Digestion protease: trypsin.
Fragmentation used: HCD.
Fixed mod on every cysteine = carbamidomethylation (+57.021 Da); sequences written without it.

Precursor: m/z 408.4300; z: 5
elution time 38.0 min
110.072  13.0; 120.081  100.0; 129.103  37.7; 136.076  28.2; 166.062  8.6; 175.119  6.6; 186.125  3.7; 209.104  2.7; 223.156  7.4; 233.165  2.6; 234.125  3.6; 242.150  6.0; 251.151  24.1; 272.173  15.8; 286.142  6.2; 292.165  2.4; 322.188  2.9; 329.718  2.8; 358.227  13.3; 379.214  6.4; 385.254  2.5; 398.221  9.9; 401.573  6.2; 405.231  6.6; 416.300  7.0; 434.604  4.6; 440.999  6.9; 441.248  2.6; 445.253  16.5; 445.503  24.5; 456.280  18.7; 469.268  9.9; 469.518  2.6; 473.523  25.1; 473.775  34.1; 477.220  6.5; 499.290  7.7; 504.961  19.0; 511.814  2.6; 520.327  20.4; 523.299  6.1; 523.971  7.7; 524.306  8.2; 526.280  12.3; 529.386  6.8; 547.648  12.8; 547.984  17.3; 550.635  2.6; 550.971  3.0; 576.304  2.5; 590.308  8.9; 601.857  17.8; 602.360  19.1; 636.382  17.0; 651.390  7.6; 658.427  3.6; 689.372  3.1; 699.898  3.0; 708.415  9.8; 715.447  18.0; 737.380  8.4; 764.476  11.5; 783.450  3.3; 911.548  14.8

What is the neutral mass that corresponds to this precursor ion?
Neutral mass = 5 × (m/z − 1.00728) = 2037.114 Da.

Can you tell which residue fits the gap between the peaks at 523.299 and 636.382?
The step is 113.083; leucine or isoleucine (L/I) has residue mass 113.084 and matches it.

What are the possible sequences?
FLHAGPNVYKFKIRYGK, probability 90%

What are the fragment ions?
110.072 imm. H, 120.081 imm. F, 129.103 y1-H2O, 136.076 imm. Y, 186.125 y2-H2O, 209.104 int HA, 223.156 int LH-CO, 233.165 a2, 251.151 int LH, 292.165 int YK, 322.188 int LHA, 398.221 b3, 401.573 y9^3, 434.604 y10^3, 456.280 y7^2, 504.961 y12^3, 511.814 y8-NH3^2, 520.327 y8^2, 523.299 y4, 523.971 y13^3, 524.306 y13^3 M+1, 526.280 b5, 547.648 y14^3, 547.984 y14^3 M+1, 601.857 y9^2, 602.360 y9^2 M+1, 636.382 y5, 651.390 y10^2, 699.898 y11-NH3^2, 708.415 y11^2, 737.380 b7, 764.476 y6, 911.548 y7

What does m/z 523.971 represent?
Assignment for m/z 523.971: y13^3, i.e. the last 13 residues (GPNVYKFKIRYGK), charge 3+.

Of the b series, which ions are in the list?
b3, b5 and b7.

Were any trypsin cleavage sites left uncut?
3 found, after K10, K12 and R14.

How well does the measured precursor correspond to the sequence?
The calculated m/z is 408.4335, so the error is -8.6 ppm.